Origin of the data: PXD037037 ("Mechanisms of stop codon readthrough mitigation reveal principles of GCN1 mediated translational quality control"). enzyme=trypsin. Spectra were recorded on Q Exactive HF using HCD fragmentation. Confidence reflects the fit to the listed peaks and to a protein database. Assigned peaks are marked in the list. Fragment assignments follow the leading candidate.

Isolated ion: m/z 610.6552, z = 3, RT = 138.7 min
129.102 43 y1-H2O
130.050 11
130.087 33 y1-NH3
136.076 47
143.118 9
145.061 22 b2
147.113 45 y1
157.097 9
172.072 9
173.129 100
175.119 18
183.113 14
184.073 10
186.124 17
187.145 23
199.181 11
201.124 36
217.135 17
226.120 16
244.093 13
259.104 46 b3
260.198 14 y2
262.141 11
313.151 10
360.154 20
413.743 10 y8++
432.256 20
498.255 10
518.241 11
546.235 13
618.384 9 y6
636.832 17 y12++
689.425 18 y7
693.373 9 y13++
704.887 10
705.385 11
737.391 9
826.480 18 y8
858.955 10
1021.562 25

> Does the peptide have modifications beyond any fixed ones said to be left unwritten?
Yes; oxidation on M7.

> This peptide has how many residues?
A total of 18 residues.

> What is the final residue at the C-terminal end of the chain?
It is lysine (K).

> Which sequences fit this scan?
SGNVSLM(ox)ADLHALTSGLK
Confidence: 0.99

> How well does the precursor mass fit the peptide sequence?
The calculated m/z comes out at 610.6524, for an error of +4.6 ppm.

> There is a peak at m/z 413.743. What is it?
The ion at m/z 413.743 is y8++, corresponding to the last 8 residues (HALTSGLK), charge 2+.